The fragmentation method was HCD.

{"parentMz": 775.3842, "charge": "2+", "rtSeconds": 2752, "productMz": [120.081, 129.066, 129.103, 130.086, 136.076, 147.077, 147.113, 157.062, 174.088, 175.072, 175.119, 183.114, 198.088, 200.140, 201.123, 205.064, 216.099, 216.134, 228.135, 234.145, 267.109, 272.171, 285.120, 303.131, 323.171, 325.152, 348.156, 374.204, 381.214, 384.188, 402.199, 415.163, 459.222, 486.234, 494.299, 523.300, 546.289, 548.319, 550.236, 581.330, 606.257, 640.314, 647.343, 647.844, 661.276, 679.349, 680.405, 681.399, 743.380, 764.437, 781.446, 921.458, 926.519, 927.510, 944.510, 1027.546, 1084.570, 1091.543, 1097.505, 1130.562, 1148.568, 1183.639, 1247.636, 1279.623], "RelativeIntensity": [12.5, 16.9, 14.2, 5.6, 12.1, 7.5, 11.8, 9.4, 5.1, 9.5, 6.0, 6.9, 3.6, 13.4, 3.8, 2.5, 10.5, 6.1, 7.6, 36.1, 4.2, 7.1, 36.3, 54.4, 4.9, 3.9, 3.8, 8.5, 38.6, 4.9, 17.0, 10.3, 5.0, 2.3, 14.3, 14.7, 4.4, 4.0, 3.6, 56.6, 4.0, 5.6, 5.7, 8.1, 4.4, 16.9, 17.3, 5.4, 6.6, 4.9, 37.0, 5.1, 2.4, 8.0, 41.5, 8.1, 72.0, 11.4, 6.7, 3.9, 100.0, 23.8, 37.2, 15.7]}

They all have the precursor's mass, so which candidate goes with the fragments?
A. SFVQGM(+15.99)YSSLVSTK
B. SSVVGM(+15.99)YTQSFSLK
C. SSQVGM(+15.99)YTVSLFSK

Option C, SSQVGM(+15.99)YTVSLFSK.

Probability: 0.99
Assigned peaks: y1 = 147.113; y2 = 234.145; y3 = 381.214; y4 = 494.299; y5 = 581.330; y6 = 680.405; y7 = 781.446; y8 = 944.510; y9 = 1091.543; y10 = 1148.568; y11 = 1247.636; b2 = 175.072; b3 = 303.131; b4 = 402.199; b5 = 459.222; b6 = 606.257; y1-H2O = 129.103; y1-NH3 = 130.086; y2-H2O = 216.134; y9-CH4SO = 1027.546; y10-CH4SO = 1084.570; y10-H2O = 1130.562; y11-CH4SO = 1183.639; y12-H2O(2+) = 679.349; b2-H2O = 157.062; b3-H2O = 285.120; b4-H2O = 384.188; a2 = 147.077; a4 = 374.204; prec-CH4SO(2+) = 743.380; internal TV-H2O = 183.114; internal SQ-H2O = 198.088; internal QV-CO = 200.140; internal TV = 201.123; internal GM(+15.99) = 205.064; internal SQ = 216.099; internal QV = 228.135; immonium F = 120.081; immonium Y = 136.076